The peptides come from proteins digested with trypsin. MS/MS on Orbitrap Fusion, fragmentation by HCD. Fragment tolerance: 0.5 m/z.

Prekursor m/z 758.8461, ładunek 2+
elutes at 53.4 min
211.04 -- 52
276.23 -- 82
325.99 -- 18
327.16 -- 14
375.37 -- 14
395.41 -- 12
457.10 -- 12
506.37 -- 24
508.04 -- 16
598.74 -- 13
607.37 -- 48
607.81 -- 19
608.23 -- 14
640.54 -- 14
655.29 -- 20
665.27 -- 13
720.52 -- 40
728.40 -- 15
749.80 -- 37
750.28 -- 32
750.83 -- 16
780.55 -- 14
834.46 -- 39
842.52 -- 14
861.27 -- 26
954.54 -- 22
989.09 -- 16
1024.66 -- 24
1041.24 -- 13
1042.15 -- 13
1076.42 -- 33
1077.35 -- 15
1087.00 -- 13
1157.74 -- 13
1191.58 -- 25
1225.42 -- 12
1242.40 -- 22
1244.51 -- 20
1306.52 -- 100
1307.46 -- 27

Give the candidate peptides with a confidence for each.
1. PLDDNQNITDDTR, 0.99

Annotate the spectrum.
276.23	y2
506.37	y4
607.37	y5
720.52	y6
834.46	y7
1076.42	y9
1191.58	y10
1306.52	y11
211.04	b2
325.99	b3
665.27	b6-H2O
749.80	precursor-H2O^2+
1077.35	y9 13C
1307.46	y11 13C

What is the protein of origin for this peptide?
Phosphoglycerate kinase 2, chloroplastic (At1g56190, P50318), residues 101 to 113 (shared; other genes: 1).